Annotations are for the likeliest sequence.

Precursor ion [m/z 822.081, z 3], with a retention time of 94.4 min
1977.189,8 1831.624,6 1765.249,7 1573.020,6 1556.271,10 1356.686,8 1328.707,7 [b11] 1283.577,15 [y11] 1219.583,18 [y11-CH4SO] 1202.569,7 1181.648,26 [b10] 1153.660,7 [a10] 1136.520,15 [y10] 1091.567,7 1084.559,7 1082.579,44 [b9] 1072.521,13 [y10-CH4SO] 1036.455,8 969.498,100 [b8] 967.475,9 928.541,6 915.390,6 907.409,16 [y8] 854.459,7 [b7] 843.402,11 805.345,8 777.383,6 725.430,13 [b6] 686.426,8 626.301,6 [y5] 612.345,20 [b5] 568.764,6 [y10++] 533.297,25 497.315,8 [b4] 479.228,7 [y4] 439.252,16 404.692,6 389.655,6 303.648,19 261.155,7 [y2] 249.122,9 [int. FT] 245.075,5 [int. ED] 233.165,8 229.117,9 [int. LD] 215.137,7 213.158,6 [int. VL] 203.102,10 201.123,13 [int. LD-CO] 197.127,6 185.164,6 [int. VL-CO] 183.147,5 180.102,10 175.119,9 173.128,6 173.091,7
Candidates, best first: {"RQVLDLEDLVFTQGSHFM[Oxidation]ANK": 0.99}
Modifications: oxidation on M18
Elemental formula: C108H170N30O34S
Calculated mass: 2463.2216 Da
Share of listed intensity explained: 59%
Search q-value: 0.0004
Source protein: U5 small nuclear ribonucleoprotein 200 kDa helicase (SNRNP200, O75643)
Protein's organism: Homo sapiens
Stretches of unproven order: R1-L4, T12-Q13, G14-H16, M18-A19, N20-K21

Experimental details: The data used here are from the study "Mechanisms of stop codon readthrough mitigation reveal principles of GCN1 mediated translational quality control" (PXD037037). Species in the dataset: Caenorhabditis elegans and Homo sapiens. The proteins had been digested by trypsin. Instrument = Q Exactive HF; fragmentation = HCD.